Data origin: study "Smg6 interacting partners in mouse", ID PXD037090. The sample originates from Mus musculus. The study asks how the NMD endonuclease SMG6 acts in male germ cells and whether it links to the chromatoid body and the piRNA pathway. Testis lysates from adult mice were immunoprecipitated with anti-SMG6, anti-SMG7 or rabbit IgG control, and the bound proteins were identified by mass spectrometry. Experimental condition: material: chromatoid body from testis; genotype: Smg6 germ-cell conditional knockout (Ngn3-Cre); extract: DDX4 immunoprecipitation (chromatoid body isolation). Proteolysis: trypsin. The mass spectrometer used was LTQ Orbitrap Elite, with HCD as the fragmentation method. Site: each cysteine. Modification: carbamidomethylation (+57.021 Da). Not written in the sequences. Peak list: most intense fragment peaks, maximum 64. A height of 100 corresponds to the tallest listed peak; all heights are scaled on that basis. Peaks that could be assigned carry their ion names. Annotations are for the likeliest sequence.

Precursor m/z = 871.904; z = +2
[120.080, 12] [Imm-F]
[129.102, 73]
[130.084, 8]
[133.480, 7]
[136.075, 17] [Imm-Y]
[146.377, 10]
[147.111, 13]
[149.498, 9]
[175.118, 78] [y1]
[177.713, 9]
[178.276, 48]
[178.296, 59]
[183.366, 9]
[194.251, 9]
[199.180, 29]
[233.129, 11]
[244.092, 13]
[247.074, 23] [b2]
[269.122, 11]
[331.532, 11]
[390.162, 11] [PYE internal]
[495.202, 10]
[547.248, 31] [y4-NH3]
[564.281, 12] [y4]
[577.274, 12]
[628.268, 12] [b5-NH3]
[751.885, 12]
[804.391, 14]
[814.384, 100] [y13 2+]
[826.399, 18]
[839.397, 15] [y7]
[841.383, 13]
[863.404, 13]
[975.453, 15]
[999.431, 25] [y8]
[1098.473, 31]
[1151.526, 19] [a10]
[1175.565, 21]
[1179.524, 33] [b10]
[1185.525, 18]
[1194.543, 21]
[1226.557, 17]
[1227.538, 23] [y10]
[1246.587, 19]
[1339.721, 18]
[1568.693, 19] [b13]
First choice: DMIREVCGFAPYER
Conf.: 0.99
Monoisotopic mass: 1741.7916 Da | Protein match: Large ribosomal subunit protein eL36 (Rpl36, P47964) | Organism: Mus musculus | Precursor neutral mass: 1741.793 Da